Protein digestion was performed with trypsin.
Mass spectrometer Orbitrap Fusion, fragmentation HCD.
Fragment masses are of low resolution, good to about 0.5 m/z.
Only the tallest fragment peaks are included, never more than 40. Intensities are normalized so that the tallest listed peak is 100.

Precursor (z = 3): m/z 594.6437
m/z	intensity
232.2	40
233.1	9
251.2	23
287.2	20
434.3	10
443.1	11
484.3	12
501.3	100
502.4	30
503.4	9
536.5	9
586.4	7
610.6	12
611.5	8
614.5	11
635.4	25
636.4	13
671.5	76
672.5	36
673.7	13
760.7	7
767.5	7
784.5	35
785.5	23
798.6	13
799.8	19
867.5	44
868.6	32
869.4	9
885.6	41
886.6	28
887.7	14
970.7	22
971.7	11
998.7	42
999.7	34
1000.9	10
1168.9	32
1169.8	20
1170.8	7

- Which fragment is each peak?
  501.3 (y5); 671.5 (y7); 867.5 (b7-H2O); 998.7 (b8); 885.6 (b7); 232.2 (y2); 672.5 (y7 M+1); 784.5 (y8); 999.7 (b8 M+1); 1168.9 (b10); 502.4 (y5 M+1); 886.6 (b7 M+1); 635.4 (b5); 251.2 (y5²⁺); 1169.8 (b10 M+1); 636.4 (b5 M+1); 798.6 (b6); 614.5 (y6)

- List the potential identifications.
  1) RVYTDYSIIGIPGDGR	0.99